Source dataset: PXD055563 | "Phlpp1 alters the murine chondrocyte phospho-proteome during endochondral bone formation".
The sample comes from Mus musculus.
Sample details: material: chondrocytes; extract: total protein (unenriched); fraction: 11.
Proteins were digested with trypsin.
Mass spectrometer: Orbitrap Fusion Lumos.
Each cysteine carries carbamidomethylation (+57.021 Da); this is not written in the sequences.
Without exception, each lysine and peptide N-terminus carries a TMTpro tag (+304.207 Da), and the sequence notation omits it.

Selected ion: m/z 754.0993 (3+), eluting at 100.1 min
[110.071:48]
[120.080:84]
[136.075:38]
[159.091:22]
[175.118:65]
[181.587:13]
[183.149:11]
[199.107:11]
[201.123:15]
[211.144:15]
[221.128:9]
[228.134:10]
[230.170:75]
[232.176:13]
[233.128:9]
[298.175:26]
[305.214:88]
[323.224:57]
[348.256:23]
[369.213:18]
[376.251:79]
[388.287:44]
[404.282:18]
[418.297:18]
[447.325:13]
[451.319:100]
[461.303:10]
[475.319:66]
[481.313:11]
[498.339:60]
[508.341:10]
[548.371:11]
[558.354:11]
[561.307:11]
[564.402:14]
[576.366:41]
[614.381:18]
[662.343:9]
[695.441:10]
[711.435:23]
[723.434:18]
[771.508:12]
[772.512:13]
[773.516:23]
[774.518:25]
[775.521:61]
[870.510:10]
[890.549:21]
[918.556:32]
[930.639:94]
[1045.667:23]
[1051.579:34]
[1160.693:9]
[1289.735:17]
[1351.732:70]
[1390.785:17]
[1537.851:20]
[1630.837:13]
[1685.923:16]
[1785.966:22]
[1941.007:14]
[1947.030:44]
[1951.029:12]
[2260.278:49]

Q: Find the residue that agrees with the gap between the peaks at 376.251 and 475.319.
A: The spacing comes out at 99.068. That corresponds to valine (V), residue mass 99.068.

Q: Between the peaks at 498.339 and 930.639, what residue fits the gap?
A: Here the gap is 432.300, a match for lysine (K) with a TMTpro tag with its residue mass of 432.302.

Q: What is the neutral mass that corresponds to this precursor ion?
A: 2259.276 Da, i.e. (m/z − 1.00728) × 3.

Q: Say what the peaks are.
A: y1 +R = 175.12 | y4 +PLL = 498.34 | y5 +K = 930.64 | y6 +D = 1045.67 | y7 +D = 1160.69 | y8 +E = 1289.74 | y9 +T = 1390.79 | y10 +F = 1537.85 | y12 +TF = 1785.97 | b1 +A = 376.25 | b2 +V = 475.32 | b3 +T = 576.37 | b4 +F = 723.43 | b5 +F = 870.51 | y4-NH3 = 481.31 | b3-H2O = 558.35 | a1 = 348.26 | a2 = 447.33 | a3 = 548.37 | a4 = 695.44 | precursor = 2260.28 | immonium F = 120.08 | cleaved tag = 305.21

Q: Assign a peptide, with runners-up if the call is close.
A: AVTFFTEDDKPLLR
Probability: 99%
Could also be: nothing close

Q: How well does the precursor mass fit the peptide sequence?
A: Calculation gives m/z 754.0993, hence an error of 0.0 ppm.

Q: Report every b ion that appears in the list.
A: b1, b2, b3, b4 and b5.

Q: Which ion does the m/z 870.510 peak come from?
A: The signal at m/z 870.510 corresponds to b5, namely the first 5 residues (AVTFF), charge 1+.